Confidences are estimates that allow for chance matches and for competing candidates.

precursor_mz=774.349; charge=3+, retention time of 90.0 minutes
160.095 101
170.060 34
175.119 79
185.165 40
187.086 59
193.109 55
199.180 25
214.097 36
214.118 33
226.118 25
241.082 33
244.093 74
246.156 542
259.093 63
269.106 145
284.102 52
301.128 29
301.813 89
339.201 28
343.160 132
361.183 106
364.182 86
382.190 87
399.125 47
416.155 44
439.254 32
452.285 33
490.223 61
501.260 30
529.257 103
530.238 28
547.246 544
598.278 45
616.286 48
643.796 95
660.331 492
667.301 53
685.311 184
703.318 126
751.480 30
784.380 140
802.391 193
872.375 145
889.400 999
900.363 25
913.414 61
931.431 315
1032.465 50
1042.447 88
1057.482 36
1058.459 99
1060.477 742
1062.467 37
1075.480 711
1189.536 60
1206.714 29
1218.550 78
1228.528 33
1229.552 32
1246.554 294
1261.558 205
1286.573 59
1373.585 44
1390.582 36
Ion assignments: 889.40 = y8, 1060.48 = b9, 1075.48 = y9, 547.25 = y5, 246.16 = y2, 660.33 = y6, 931.43 = b8, 1246.55 = b10, 1261.56 = y10, 802.39 = b7, 685.31 = b6-H2O, 269.11 = b2, 872.38 = y8-NH3, 784.38 = b7-H2O, 343.16 = b6-H2O++, 703.32 = b6, 361.18 = y3, 529.26 = b4, 1058.46 = y9-NH3, 382.19 = b3, 364.18 = b3-H2O, 175.12 = y1, 259.09 = internal EE, 913.41 = b8-H2O, 490.22 = y4, 616.29 = b5, 598.28 = b5-H2O, 416.16 = internal WND, 1373.59 = y11-NH3, 241.08 = internal EE-H2O, 501.26 = a4, 301.13 = internal WN
Call: HMLFSSVEEWWNDLGEDAR [very strong, 99%]
Bond coverage: 16 of 18 | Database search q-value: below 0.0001 | Species: Sordaria macrospora

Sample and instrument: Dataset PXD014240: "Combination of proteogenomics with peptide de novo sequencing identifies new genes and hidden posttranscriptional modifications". The sample originates from Sordaria macrospora. Experimental condition: strain: R19027 (wild type); genotype: wild type; genome: PRJNA391581; material: mycelium; time: 7 days; medium: BMM liquid medium; method: trypsin digestion, pH 8. The peptides come from proteins digested with trypsin.